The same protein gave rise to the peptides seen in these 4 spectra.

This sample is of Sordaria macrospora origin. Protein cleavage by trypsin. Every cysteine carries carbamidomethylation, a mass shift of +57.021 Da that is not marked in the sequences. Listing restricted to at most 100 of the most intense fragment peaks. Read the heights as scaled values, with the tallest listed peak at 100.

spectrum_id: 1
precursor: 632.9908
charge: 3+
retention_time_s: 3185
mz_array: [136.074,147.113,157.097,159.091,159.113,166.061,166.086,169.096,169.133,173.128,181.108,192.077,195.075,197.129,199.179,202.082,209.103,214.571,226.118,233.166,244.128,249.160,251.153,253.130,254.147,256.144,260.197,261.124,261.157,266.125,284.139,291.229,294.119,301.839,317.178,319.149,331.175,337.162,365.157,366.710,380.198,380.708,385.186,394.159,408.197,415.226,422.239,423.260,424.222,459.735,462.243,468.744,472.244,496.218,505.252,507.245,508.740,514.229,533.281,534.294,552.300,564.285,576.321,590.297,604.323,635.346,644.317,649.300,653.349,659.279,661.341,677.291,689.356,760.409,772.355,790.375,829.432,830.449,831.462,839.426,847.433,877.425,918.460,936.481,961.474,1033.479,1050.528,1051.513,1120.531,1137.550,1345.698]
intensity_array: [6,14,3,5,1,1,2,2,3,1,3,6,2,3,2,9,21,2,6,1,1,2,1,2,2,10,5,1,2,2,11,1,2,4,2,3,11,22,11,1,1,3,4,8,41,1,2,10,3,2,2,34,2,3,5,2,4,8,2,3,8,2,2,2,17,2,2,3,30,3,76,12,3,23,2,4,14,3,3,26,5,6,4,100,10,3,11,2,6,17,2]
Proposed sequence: AHQAPVGVSNPWTEYIK (99%)
Identified fragments: y7 = 936.481; b7 = 661.341; b4 = 408.197; y7^2 = 468.744; y5 = 653.349; y6 = 839.426; b8 = 760.409; b3 = 337.162; b2 = 209.103; b6 = 604.323; y9 = 1137.550; b9-H2O = 829.432; y1 = 147.113; internal PWTEY = 677.291; y8 = 1050.528; internal PW = 284.139; b7^2 = 331.175; b10 = 961.474; internal PW-CO = 256.144; y3 = 423.260; internal SN = 202.082; internal PWTE = 514.229; internal TEY = 394.159; y4 = 552.300; imm(Y) = 136.074; y9-NH3 = 1120.531; y2 = 260.197; imm(W) = 159.091; b5 = 505.252; b9 = 847.433; internal PWTEYI = 790.375; y7-H2O = 918.460; internal PWT = 385.186; b9^2 = 424.222; b8^2 = 380.708; y4-H2O = 534.294; b3-H2O = 319.149; a2 = 181.108; internal VG = 157.097; internal PV-CO = 169.133; internal PV = 197.129; b5^2 = 253.130; b7-NH3 = 644.317; internal TEYI = 507.245; y5-H2O = 635.346; internal PVG = 254.147; internal HQ = 266.125; b10-H2O^2 = 472.244; internal AP = 169.096; a6 = 576.321; y7-H2O^2 = 459.735; b5-H2O^2 = 244.128

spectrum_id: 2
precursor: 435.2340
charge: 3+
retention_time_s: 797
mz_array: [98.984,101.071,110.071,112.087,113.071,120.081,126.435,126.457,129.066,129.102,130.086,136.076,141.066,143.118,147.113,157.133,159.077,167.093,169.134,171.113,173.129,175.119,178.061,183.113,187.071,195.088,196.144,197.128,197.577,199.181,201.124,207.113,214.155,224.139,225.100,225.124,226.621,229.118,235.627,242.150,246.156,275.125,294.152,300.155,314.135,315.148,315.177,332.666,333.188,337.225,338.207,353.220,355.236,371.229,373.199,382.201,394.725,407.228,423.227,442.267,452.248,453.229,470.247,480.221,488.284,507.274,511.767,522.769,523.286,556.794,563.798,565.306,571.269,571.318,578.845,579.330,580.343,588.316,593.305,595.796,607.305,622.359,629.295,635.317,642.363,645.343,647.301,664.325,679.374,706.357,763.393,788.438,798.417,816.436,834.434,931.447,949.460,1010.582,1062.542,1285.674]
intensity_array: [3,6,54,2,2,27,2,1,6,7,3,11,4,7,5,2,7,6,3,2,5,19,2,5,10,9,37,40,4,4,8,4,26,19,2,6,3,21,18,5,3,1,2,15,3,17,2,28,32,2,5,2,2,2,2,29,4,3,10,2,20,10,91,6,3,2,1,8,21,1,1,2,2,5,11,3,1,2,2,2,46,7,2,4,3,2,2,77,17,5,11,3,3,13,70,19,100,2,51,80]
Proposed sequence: QLLDAVGHHSAR (99%)
Identified fragments: y9 = 949.460; y4 = 470.247; y6 = 664.325; imm(H) = 110.071; y10 = 1062.542; y5 = 607.305; y3 = 333.188; y7^2 = 382.201; y6^2 = 332.666; a2 = 214.155; internal LD = 229.118; b5-H2O = 523.286; b4-H2O = 452.248; y9-H2O = 931.447; b2-H2O = 224.139; y1 = 175.119; y4^2 = 235.627; b7-H2O = 679.374; internal LDA = 300.155; b8-H2O = 816.436; y7 = 763.393; b4-NH3 = 453.229; internal DA = 187.071; internal GH = 195.088; internal LD-CO = 201.124; y10-H2O^2 = 522.769; internal SA = 159.077; b6-H2O = 622.359; internal AV-CO = 143.118; internal GH-CO = 167.093; a1 = 101.071; b2-NH3 = 225.124; b2 = 242.150; b3-NH3 = 338.207; internal SA-H2O = 141.066; y2 = 246.156; y4-H2O^2 = 226.621; y3-H2O = 315.177; internal AV = 171.113; internal HS = 225.100; b3-H2O = 337.225; y7-H2O^2 = 373.199; y6-NH3 = 647.301; y11^2 = 588.316; imm(R-NH3) = 112.087; b3 = 355.236; internal HH = 275.125

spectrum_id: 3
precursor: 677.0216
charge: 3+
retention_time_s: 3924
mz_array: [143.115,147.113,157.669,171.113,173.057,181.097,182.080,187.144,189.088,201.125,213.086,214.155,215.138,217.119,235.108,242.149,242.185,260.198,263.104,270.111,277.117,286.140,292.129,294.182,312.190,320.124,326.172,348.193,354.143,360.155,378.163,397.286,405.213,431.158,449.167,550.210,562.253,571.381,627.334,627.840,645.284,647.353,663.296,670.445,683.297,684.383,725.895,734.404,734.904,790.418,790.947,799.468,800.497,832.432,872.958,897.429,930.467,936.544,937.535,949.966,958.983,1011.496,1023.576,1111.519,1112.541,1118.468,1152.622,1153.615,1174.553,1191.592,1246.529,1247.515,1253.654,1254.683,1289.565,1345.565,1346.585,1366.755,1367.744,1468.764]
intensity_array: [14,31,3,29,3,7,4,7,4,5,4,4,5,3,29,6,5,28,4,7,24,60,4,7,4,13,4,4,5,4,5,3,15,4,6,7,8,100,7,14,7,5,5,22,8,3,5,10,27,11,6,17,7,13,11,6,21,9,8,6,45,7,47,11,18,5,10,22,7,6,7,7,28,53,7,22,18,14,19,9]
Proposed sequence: IGDFETLTESHEVPTLIK (99%)
Identified fragments: y5 = 571.381; b3 = 286.140; y9 = 1023.576; y1 = 147.113; internal DF-CO = 235.108; b2 = 171.113; y2 = 260.198; y11 = 1253.654; internal FE = 277.117; y6 = 670.445; a2 = 143.115; y12 = 1366.755; internal GDF = 320.124; y14-NH3^2 = 790.418; y13^2 = 734.404; y10 = 1152.622; y8 = 936.544; b5 = 562.253; y11^2 = 627.334; y3^2 = 187.144; internal PTL-H2O = 294.182; b6-H2O = 645.284; internal GDFE = 449.167; y17-NH3^2 = 949.966; y13-NH3^2 = 725.895; internal FET = 378.163; internal TL = 215.138; internal ESH = 354.143; y2-H2O = 242.185; b6 = 663.296; internal FET-H2O = 360.155; internal PTL = 312.190; internal DF = 263.104; internal EVP = 326.172; internal GD = 173.057

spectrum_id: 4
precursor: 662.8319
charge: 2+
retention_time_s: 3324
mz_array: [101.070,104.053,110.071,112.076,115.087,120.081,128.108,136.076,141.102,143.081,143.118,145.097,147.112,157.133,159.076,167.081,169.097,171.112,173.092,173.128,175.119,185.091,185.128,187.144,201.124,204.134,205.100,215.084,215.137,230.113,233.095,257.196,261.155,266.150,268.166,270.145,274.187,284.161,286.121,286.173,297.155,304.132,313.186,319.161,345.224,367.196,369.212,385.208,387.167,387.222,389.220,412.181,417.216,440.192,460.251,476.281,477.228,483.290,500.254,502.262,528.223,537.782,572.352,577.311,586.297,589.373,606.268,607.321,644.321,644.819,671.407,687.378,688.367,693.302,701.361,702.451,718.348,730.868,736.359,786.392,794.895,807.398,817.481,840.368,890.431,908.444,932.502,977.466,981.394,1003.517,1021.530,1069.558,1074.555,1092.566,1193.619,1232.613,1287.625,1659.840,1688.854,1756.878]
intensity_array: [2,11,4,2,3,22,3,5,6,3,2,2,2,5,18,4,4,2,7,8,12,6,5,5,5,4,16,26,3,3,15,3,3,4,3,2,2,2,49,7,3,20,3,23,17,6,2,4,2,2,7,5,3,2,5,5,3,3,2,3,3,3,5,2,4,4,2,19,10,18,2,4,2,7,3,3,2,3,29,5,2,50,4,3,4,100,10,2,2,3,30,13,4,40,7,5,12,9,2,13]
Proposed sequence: MTALTAEFDAVR (99%)
Identified fragments: y8 = 908.444; y7 = 807.398; b3-H2O = 286.121; y10 = 1092.566; y9 = 1021.530; y6 = 736.359; b2-H2O = 215.084; imm(F) = 120.081; b3 = 304.132; y5 = 607.321; y3 = 345.224; a2 = 205.100; b2 = 233.095; y1 = 175.119; imm(M) = 104.053; a4 = 389.220; y11 = 1193.619; internal TA = 173.092; internal TAL = 286.173; internal AL-CO = 157.133; internal AL = 185.128; y4 = 460.251; internal LT-CO = 187.144; y10-H2O = 1074.555; y8-H2O = 890.431; internal TAL-H2O = 268.166; internal LT = 215.137; b4 = 417.216; y9-H2O = 1003.517; y9-H2O^2 = 502.262; y10-H2O^2 = 537.782; b7 = 718.348; internal TALT = 387.222; internal TA-CO = 145.097; internal AV = 171.112; b5-H2O = 500.254; y2 = 274.187; internal AV-CO = 143.118
Likely interfering peptide: TGAPAQDLYHDDIISITR (3+, m/z 662.67): b2 = 159.076; b3 = 230.113; y4 = 476.281; y6 = 702.451; y7 = 817.481; y8 = 932.502; y9 = 1069.558; y14 = 1659.840; y15 = 1756.878

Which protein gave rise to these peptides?
SET domain-containing protein (SMACR_06551, A0A8S8ZS57).

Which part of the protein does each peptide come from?
QLLDAVGHHSAR (75-86), AHQAPVGVSNPWTEYIK (103-119), MTALTAEFDAVR (152-163), IGDFETLTESHEVPTLIK (364-381).

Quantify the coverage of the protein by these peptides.
Coverage 12% (59/482 residues).